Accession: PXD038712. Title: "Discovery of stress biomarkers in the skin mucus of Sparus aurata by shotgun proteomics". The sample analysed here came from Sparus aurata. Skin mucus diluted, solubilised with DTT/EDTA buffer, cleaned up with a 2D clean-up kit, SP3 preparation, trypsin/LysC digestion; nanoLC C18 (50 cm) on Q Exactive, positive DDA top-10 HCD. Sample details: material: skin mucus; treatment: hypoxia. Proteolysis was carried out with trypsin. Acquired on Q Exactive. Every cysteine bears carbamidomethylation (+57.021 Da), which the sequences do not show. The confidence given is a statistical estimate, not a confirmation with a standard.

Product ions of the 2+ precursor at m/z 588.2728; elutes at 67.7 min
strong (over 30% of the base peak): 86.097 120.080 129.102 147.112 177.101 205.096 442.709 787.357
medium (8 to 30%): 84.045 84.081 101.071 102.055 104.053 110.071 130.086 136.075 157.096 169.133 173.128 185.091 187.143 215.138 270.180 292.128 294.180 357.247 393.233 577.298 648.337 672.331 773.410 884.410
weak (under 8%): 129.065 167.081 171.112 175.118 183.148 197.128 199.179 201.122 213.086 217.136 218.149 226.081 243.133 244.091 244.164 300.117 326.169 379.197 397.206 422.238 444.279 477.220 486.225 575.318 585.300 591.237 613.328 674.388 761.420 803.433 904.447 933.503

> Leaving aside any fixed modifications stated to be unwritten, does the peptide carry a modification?
Yes, it carries deamidation on N5.

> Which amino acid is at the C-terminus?
Lysine, i.e. K.

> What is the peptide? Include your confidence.
GFSPN(deam)SYQFK (confidence 99%)

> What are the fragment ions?
imm. Q-NH3 (84.045), imm. K-NH3 (84.081), imm. Q (101.071), imm. F (120.080), y1-H2O (129.102), y1-NH3 (130.086), imm. Y (136.075), y1 (147.112), internal SP-CO (157.096), internal SP-H2O (167.081), a2 (177.101), internal SP (185.091), b2 (205.096), internal PN(deam) (213.086), b3 (292.128), y2 (294.180), internal SPN(deam) (300.117), y3 (422.238), y7(2+) (442.709), y8-H2O(2+) (477.220), y8(2+) (486.225), y4 (585.300), b6 (591.237), y5 (672.331), y6 (787.357), y7 (884.410)

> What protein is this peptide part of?
Ig-like domain-containing protein (A0A671USN8), residues 266 to 275.